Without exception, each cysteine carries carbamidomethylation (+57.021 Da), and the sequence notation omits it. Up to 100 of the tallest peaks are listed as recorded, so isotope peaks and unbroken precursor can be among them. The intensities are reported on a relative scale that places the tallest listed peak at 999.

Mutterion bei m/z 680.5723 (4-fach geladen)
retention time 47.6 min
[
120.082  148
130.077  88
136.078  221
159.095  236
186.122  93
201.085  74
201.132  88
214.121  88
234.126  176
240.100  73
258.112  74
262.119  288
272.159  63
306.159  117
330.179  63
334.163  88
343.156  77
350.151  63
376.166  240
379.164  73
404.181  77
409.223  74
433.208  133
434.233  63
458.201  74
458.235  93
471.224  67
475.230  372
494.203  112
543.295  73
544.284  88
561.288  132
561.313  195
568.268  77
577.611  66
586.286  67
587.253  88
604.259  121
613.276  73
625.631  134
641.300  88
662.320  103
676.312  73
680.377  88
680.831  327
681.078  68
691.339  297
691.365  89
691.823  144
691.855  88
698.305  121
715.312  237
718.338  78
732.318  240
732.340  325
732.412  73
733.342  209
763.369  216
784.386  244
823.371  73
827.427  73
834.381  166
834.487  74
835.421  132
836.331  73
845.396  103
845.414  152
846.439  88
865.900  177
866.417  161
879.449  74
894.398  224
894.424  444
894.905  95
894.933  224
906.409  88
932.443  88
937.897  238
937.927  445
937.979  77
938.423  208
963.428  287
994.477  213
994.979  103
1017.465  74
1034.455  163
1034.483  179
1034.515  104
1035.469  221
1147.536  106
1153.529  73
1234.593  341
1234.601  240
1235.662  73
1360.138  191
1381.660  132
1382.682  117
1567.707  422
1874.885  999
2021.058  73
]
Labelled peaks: 561.29 y4, 763.37 y6 +SD, 834.38 y7 +A, 963.43 y8 +E, 1034.48 y9 +A, 1147.54 y10 +I, 1234.59 y11 +S, 1381.66 y12 +F, 691.34 y12++, 784.39 y13++ +W, 865.90 y14++ +Y, 577.61 y14+++, 894.42 y15++ +G, 1874.89 y16 +S, 937.93 y16++, 625.63 y16+++, 994.48 y17++ +I, 262.12 b2 +NF, 376.17 b3 +N, 475.23 b4 +V, 732.34 b6 +EQ, 845.41 b7 +I, 932.44 b8 +S, 543.30 y4-H2O, 544.28 y4-NH3, 1017.47 y9-NH3, 458.20 b4-NH3, 587.25 b5-NH3, 715.31 b6-NH3, 234.13 a2, 676.31 precursor-NH3++++, 1360.14 precursor++, 186.12 NV-CO internal, 214.12 NV internal, 272.16 SIA internal, 350.15 YW internal, 471.22 NVEQ internal, 494.20 SGYW internal, 120.08 F immonium, 136.08 Y immonium, 733.34 b6 M+1, 894.93 y15++ M+1, 938.42 y16++ M+1, 994.98 y17++ M+1
Assignment: NFNVEQISGYWFSIAEASDEREK
Estimated confidence: 0.99
PTMs: none
Theoretical neutral mass: 2718.2562 Da
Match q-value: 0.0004
Protein match: Major urinary protein 21 (Mup21, Q80YX8)
Measured neutral mass: 2718.260 Da
Residues the ladder does not order: N1-F2, E5-Q6, S18-D19, E20-K23

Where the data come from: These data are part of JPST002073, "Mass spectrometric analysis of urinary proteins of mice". Derived from Mus musculus. Conditions of this sample: material: urine. Enzymatic digestion was performed using trypsin. Mass spectrometer used: TripleTOF 5600.